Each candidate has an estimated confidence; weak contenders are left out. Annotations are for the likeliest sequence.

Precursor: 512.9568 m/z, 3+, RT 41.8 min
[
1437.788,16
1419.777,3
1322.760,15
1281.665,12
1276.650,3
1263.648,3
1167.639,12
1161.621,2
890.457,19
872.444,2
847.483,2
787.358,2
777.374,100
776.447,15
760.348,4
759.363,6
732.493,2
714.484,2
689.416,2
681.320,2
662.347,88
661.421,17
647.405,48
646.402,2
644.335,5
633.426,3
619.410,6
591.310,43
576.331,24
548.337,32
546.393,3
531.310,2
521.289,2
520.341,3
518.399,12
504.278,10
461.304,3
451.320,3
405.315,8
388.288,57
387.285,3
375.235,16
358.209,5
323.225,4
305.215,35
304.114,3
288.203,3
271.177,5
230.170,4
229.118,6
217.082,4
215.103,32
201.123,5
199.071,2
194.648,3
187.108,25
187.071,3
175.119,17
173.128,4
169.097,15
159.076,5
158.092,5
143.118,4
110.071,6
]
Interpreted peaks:
* 175.12 = y1+
* 288.20 = y2+
* 375.24 = y3+
* 504.28 = y4+
* 591.31 = y5+
* 662.35 = y6+
* 777.37 = y7+
* 890.46 = y8+
* 1322.76 = y9+
* 1437.79 = y10+
* 215.10 = b2+
* 647.41 = b3+
* 158.09 = y1-NH3+
* 271.18 = y2-NH3+
* 358.21 = y3-NH3+
* 644.34 = y6-H2O+
* 759.36 = y7-H2O+
* 760.35 = y7-NH3+
* 872.44 = y8-H2O+
* 1419.78 = y10-H2O+
* 187.11 = a2+
* 619.41 = a3+
* 159.08 = internal-AS
* 173.13 = internal-SL-CO
* 187.07 = internal-DA
* 199.07 = internal-SE-H2O
* 201.12 = internal-SL
* 217.08 = internal-SE
* 229.12 = internal-LD
* 304.11 = internal-SES
* 518.40 = internal-K(tmtpro)L-CO
* 520.34 = internal-DK(tmtpro)-CO
* 546.39 = internal-K(tmtpro)L
* 548.34 = internal-DK(tmtpro)
* 661.42 = internal-DK(tmtpro)L
* 776.45 = internal-DK(tmtpro)LD
* 305.22 = intact tag
Match: VDK(tmtpro)LDASESLR
P(correct): 0.99
Modifications: a TMTpro tag on K3
Chemical formula: C59[13C]7H114N16[15N]2O23
Theoretical neutral mass: 1535.8480 Da
Precursor error: +0.4 ppm
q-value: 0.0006
Taxon: Rattus norvegicus
Precursor neutral mass: 1535.849 Da
Residues the ladder does not order: none

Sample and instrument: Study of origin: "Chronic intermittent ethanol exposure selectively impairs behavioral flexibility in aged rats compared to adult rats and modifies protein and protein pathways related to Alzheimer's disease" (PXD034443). Derived from Rattus norvegicus. Conditions of this sample: material: hippocampus; time: young adult (8 weeks old at start); tmt mix: ethanol gavage and water gavage rats; fraction: 12. Peptides were produced with trypsin as the protease. Which instrument? Q Exactive HF.